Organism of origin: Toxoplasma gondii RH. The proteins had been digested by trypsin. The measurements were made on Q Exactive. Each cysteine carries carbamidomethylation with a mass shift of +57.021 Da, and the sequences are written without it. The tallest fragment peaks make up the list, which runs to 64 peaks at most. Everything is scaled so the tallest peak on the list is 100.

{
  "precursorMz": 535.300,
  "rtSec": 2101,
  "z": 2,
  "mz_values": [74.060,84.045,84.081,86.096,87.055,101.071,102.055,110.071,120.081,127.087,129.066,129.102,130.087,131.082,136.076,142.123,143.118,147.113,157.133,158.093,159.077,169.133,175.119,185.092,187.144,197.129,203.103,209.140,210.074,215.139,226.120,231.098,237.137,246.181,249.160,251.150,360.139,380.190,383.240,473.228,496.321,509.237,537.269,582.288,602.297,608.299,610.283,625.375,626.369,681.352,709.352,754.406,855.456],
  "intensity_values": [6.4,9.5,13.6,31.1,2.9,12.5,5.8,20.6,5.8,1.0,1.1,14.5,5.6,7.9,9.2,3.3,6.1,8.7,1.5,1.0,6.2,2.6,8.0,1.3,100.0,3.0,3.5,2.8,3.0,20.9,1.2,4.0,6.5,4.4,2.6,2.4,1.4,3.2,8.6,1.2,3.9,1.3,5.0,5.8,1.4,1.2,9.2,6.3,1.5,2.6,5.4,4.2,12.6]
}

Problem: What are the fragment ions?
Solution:
y(1) +K 147.113
y(2) +V 246.181
y(3) +H 383.240
y(4) +L 496.321
y(5) +E 625.375
y(6) +E 754.406
y(7) +T 855.456
b(2) +TL 215.139
y(1)-H2O 129.102
y(1)-NH3 130.087
b(2)-H2O 197.129
a(1) 74.060
a(2) 187.144
internal TE-CO 203.103
internal HV-CO 209.140
internal TE 231.098
internal HV 237.137
internal LH 251.150
internal TEE 360.139
internal ELH 380.190
internal EELH 509.237
imm E-H2O 84.045
imm K-NH3 84.081
imm L/I 86.096
imm E 102.055
imm H 110.071

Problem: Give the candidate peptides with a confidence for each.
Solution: TLTEELHVK (0.99)

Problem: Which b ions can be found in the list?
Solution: b2.